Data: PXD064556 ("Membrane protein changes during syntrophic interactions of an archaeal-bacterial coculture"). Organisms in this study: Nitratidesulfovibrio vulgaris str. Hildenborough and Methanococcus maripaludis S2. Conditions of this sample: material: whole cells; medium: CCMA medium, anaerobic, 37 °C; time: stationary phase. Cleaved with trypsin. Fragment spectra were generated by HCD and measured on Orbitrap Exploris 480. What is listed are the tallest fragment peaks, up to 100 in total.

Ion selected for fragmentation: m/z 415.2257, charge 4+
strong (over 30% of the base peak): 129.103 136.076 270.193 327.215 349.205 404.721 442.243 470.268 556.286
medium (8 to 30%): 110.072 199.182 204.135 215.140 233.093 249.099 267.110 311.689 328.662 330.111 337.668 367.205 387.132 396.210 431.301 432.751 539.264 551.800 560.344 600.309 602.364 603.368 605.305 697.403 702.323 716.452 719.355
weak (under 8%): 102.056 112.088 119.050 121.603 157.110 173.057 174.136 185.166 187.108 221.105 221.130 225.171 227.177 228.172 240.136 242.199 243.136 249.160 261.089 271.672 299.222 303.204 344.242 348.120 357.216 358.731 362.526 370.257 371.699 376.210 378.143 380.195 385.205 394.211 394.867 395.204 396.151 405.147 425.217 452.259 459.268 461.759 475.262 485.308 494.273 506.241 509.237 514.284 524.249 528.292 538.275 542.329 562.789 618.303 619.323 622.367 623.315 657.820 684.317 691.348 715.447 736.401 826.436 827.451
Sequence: RLGDNYLEHEKVKG (99%)
Modified residues: none; Calculated mass: 1656.8584 Da; Precursor error: +9.2 ppm; Share of listed intensity explained: 66%; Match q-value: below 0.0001
Fragment ions: 102.056 immonium E; 110.072 immonium H; 112.088 immonium R-NH3; 136.076 immonium Y; 173.057 internal-GD; 187.108 y(2)-NH3+; 204.135 y(2)+; 215.140 internal-LE-CO; 228.172 internal-KV; 242.199 a(2)+; 243.136 internal-LE; 249.099 internal-EH-H2O; 267.110 internal-EH; 270.193 b(2)+; 271.672 y(5)-H2O++; 299.222 a(3)+; 303.204 y(3)+; 327.215 b(3)+; 349.205 y(6)++; 357.216 internal-EKV; 378.143 internal-EHE-H2O; 380.195 internal-LEH; 395.204 internal-HEK; 396.151 internal-EHE; 404.721 y(7)-H2O++; 425.217 b(4)-NH3+; 431.301 y(4)+; 442.243 b(4)+; 461.759 y(8)-NH3++; 470.268 y(8)++; 485.308 internal-EKVK; 494.273 internal-HEKV; 509.237 internal-LEHE; 524.249 internal-EHEK; 528.292 a(5)+; 538.275 b(5)-H2O+; 539.264 b(5)-NH3+; 542.329 y(5)-H2O+; 551.800 y(9)++; 556.286 b(5)+; 560.344 y(5)+; 600.309 y(10)-NH3++; 657.820 y(11)-NH3++; 697.403 y(6)+; 702.323 b(6)-NH3+; 719.355 b(6)+